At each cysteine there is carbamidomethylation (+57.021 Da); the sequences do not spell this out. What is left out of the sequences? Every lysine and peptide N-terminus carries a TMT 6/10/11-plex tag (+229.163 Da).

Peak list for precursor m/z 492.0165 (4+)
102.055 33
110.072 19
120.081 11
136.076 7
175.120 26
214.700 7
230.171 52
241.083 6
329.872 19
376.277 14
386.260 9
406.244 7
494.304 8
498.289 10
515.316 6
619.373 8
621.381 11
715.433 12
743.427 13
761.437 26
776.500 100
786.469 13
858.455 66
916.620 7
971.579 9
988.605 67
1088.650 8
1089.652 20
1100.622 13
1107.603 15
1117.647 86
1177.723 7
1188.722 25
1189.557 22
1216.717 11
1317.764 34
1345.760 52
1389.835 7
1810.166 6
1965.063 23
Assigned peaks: 175.12 [y1 +R]; 776.50 [y4 +PKF]; 1107.60 [y7 +SED]; 515.32 [b2 +RE]; 743.43 [b4 +VE]; 858.46 [b5 +N(deam)]; 1189.56 [b8 +SED]; 498.29 [b2-NH3]; 715.43 [a4]; 102.06 [E immonium]; 120.08 [F immonium]; 230.17 [tag ion]
Top candidate: REVEN(deam)SEDPKFR (prob. 0.85)
PTMs: deamidation on N5
Monoisotopic mass: 1964.0369 Da
Share of listed intensity explained: 41%
Bond coverage: 5 of 11
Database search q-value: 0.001
Protein's organism: Homo sapiens
Measured neutral mass: 1964.037 Da

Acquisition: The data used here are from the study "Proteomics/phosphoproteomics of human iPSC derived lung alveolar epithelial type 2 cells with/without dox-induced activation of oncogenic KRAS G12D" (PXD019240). The sample was taken from Homo sapiens. Sample conditions: strain: iPSC line with NKX2-1 GFP and SFTPC tdTomato reporters; material: iPSC-derived alveolar epithelial type 2 cells; genotype: doxycycline-inducible KRAS G12D in AAVS1; extract: whole proteome; tmt mix: doxycycline vs vehicle. Enzyme used for proteolysis: trypsin. Instrument for these spectra: Q Exactive HF-X. Fragments with a clear isotope pattern were recalculated as singly charged ions.